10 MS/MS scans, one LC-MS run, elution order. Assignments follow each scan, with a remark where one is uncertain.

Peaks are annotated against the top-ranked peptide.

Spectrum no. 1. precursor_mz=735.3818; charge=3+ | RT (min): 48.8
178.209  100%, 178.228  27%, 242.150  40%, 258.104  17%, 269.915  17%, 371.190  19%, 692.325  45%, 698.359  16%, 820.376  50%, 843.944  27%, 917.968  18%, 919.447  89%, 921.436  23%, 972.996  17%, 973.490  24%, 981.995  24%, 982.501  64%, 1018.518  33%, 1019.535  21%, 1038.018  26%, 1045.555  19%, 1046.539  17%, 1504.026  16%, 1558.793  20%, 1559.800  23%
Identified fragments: 242.15 (b2), 371.19 (b3), 692.33 (y6), 820.38 (y7), 843.94 (y14^2+), 919.45 (y8), 973.00 (y16-H2O^2+), 973.49 (y16-NH3^2+), 982.00 (y16^2+), 1018.52 (y9), 1558.79 (y13), 1559.80 (y13 M+1)
ID: IQEFKPSNK[+114.0429]VVQTDETAR, probability 80%; or IQEFK[+114.0429]PSNKVVQTDETAR, probability 10%
Too few site-determining ions to place the modification firmly.
From protein: Ubiquitin-like modifier-activating enzyme 6 (UBA6, A0AVT1) | Observed mass: 2203.124 Da

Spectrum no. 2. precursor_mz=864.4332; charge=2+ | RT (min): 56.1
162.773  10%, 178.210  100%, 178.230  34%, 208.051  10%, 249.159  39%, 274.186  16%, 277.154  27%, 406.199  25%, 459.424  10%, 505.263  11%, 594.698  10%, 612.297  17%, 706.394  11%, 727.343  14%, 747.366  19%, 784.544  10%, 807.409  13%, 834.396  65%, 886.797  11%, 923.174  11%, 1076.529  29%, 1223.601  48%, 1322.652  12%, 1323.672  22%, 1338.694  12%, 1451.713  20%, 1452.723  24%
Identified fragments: 249.16 (a2), 274.19 (y2), 277.15 (b2), 406.20 (b3), 505.26 (b4), 612.30 (y9^2+), 747.37 (y6), 834.40 (y7), 1076.53 (y8), 1223.60 (y9), 1322.65 (y10), 1451.71 (y11), 1452.72 (y11 M+1)
ID: YIEVFK[+114.0429]SSQEEVR, probability 99%
Calculated mass: 1726.8526 Da | Precursor error: -0.4 ppm | From protein: Heterogeneous nuclear ribonucleoprotein F (HNRNPF, P52597) | Observed mass: 1726.852 Da

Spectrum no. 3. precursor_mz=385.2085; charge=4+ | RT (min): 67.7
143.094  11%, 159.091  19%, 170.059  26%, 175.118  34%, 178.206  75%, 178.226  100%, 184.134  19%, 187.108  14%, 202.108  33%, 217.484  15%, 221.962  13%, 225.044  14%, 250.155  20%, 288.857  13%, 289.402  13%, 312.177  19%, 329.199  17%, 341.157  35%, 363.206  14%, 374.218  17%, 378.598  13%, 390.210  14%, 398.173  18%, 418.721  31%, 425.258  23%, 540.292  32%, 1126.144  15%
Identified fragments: 159.09 (imm W), 175.12 (y1), 312.18 (y2), 425.26 (y3), 540.29 (y4)
ID: WLDVIEK[+114.0429]DLHR, probability 90%
Calculated mass: 1536.8049 Da | Precursor error: +0.0 ppm | From protein: TBC1 domain family member 10B (TBC1D10B, Q4KMP7) | Observed mass: 1536.805 Da

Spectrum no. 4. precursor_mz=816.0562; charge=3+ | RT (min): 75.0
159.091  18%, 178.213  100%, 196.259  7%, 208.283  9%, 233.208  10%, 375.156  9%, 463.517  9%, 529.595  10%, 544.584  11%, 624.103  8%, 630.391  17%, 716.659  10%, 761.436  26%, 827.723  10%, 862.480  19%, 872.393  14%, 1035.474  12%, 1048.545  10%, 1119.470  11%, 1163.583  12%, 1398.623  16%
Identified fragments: 159.09 (imm W), 630.39 (y4), 761.44 (y5), 862.48 (y6), 872.39 (b7), 1048.55 (y7), 1119.47 (b9-NH3), 1163.58 (y8), 1398.62 (b11)
ID: TLNHQYDYTFDWTMLK[+114.0429]QK, probability 85%
Calculated mass: 2445.1423 Da | Precursor error: +1.8 ppm | Observed mass: 2445.147 Da

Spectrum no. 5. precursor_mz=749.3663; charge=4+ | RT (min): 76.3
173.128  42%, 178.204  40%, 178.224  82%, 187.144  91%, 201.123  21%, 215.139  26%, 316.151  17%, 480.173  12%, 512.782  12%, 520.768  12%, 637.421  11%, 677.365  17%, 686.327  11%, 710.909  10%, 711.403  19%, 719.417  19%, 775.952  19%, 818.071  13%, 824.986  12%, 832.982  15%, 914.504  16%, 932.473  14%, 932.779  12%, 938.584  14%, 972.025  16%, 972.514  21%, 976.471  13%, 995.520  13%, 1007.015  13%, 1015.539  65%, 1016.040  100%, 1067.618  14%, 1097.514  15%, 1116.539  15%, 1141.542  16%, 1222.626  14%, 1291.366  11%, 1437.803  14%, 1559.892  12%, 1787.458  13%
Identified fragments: 173.13 (a2), 201.12 (b2), 316.15 (b3), 976.47 (y17^2+), 1097.51 (y18^2+), 1116.54 (y9)
ID: SLDLDGLSK[+114.0429]SSQGSEFLEEPDKLEEK, probability 45%; or SLDLDGLSKSSQGSEFLEEPDKLEEK[+114.0429], probability 10%; or SLDLDGLSKSSQGSEFLEEPDK[+114.0429]LEEK, probability 5%
Too few site-determining ions to place the modification firmly.
Observed mass: 2993.436 Da

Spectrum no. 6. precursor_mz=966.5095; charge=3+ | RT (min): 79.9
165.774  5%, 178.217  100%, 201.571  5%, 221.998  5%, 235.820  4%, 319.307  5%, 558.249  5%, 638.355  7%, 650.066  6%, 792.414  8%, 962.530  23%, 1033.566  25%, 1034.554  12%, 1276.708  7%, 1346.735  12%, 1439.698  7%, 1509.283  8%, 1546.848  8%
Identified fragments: 638.36 (y11^2+), 792.41 (y7), 962.53 (y9), 1033.57 (y10), 1346.74 (y12), 1546.85 (y14)
ID: VAIHEAMEQQTISIAK[+114.0429]AGITTTLNSR, probability 60%
Observed mass: 2896.507 Da

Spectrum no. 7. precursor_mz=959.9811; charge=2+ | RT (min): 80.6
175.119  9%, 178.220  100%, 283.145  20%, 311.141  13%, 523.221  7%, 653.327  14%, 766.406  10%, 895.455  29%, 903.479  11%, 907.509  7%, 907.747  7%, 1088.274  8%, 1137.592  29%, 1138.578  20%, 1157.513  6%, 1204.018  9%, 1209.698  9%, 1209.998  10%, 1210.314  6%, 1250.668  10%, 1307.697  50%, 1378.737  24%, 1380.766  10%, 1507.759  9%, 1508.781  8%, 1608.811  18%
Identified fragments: 175.12 (y1), 283.15 (a2), 311.14 (b2), 523.22 (b4-H2O), 653.33 (y5), 766.41 (y6), 895.46 (y7), 1137.59 (y8), 1250.67 (y9), 1307.70 (y10), 1378.74 (y11), 1507.76 (y12), 1608.81 (y13)
ID: YFTEAGLK[+114.0429]ELSEYVR, probability 99%
Calculated mass: 1917.9472 Da | Precursor error: +0.2 ppm | From protein: eIF5-mimic protein 2 (BZW1, Q7L1Q6) | Observed mass: 1917.948 Da

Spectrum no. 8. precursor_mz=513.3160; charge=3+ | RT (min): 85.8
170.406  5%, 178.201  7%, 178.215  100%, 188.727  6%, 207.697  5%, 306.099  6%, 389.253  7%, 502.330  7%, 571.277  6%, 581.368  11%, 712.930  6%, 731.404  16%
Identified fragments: 389.25 (y2), 502.33 (y3), 581.37 (b6), 712.93 (y12^2+), 731.40 (y5)
ID: LPSVALLLNDLK[+114.0429]K, probability 85%
Calculated mass: 1536.9239 Da | Precursor error: +1.5 ppm | From protein: Protein ECT2 (ECT2, Q9H8V3) | Observed mass: 1536.926 Da

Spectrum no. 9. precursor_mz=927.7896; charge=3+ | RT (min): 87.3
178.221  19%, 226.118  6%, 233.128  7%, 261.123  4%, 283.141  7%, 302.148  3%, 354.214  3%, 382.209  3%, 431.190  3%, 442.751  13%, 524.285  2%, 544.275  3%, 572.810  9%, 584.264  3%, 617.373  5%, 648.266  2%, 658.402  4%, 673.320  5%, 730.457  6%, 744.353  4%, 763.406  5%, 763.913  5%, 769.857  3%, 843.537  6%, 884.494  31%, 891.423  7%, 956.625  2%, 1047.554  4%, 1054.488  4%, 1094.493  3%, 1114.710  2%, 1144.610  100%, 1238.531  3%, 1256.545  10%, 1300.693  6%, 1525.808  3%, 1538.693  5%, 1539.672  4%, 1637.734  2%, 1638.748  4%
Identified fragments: 226.12 (int PQ), 233.13 (int PY-CO), 261.12 (int PY), 283.14 (int PQG), 302.15 (b3), 382.21 (int PQGV), 431.19 (b4), 442.75 (y7^2+), 524.29 (y8^2+), 544.28 (b5), 572.81 (y9^2+), 658.40 (y5), 673.32 (b6), 744.35 (b7), 763.41 (y13^2+), 763.91 (y13^2+ M+1), 884.49 (y7), 891.42 (b8), 1047.55 (y8), 1054.49 (b9), 1144.61 (y9), 1238.53 (b11-H2O), 1256.55 (b11), 1300.69 (y11), 1525.81 (y13), 1538.69 (b14), 1637.73 (b15), 1638.75 (b15 M+1)
ID: GPFELEAFYSDPQGVPYPEAK[+114.0429]IGR, probability 99%
Calculated mass: 2780.3446 Da | Precursor error: +0.9 ppm | From protein: Heat shock protein 105 kDa (HSPH1, Q92598) | Observed mass: 2780.347 Da

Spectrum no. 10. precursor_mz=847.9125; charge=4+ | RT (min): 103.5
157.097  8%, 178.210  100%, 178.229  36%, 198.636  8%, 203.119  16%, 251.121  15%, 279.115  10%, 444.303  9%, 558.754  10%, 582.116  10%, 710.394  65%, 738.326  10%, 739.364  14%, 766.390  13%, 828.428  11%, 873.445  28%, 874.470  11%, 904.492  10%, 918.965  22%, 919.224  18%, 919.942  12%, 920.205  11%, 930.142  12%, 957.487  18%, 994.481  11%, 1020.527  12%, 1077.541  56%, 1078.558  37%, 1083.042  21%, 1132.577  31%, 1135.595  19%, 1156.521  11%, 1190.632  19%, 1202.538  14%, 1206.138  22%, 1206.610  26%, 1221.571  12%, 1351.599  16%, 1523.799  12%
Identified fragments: 251.12 (a2), 279.12 (b2), 828.43 (y6), 1083.04 (y17^2+), 1132.58 (y18^2+), 1135.60 (y9), 1206.14 (y19^2+)
ID: FMQDPMEVFVDDETK[+114.0429]LTLHGLQQYYVK, probability 60%
Observed mass: 3387.621 Da

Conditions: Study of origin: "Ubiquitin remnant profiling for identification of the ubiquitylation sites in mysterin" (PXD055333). Species sampled: Homo sapiens. Experimental condition: strain: HEK293T; material: cells; genotype: mysterin RING finger mutant (H4014N) overexpression; extract: K-ε-GG ubiquitin remnant peptide enrichment. Digestion: trypsin. The mass spectrometer used was Orbitrap Fusion Lumos, with HCD as the fragmentation method.